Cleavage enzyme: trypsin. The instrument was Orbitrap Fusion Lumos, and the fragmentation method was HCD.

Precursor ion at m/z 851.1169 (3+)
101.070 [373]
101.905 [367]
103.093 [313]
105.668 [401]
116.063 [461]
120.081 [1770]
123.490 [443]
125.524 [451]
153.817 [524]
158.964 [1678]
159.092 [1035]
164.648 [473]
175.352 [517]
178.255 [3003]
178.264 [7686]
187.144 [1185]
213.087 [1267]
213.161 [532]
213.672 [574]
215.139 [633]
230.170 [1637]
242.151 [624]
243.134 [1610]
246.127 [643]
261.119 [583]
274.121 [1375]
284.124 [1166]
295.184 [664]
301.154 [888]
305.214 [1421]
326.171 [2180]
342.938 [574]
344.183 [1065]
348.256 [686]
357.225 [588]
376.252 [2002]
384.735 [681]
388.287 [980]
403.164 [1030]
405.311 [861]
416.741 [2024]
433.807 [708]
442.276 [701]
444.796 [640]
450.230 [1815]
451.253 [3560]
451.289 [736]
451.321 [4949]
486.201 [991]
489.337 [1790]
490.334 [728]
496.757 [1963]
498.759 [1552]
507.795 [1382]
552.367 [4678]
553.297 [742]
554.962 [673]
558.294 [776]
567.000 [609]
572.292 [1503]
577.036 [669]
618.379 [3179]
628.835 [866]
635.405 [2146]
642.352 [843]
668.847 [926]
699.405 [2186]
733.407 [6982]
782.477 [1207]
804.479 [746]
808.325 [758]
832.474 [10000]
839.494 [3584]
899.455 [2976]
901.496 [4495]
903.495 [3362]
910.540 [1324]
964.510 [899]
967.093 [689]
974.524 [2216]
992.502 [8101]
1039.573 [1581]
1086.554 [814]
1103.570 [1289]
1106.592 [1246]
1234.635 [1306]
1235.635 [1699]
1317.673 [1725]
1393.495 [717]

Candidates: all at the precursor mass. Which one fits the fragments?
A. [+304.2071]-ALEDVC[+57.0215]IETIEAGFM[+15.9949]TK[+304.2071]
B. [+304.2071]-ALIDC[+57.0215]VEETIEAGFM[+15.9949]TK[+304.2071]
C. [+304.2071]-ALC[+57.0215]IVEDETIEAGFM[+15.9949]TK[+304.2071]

A, peptide [+304.2071]-ALEDVC[+57.0215]IETIEAGFM[+15.9949]TK[+304.2071].

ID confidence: 99%
Ions assigned: 120.081 F immonium | 305.214 whole tag | 326.171 int(IET-H2O) | 344.183 int(IET) | 348.256 a1 | 376.252 b1 | 403.164 int(C[+57.0215]IE) | 451.321 y1 | 489.337 b2 | 552.367 y2 | 618.379 b3 | 635.405 y3-CH4SO | 699.405 y3 | 733.407 b4 | 782.477 y4-CH4SO | 804.479 a5 | 832.474 b5 | 839.494 y5-CH4SO | 903.495 y5 | 964.510 a6 | 974.524 y6 | 992.502 b6 | 1039.573 y7-CH4SO | 1086.554 y7-NH3 | 1103.570 y7 | 1234.635 b8 | 1235.635 b8 isotope | 1317.673 b9-H2O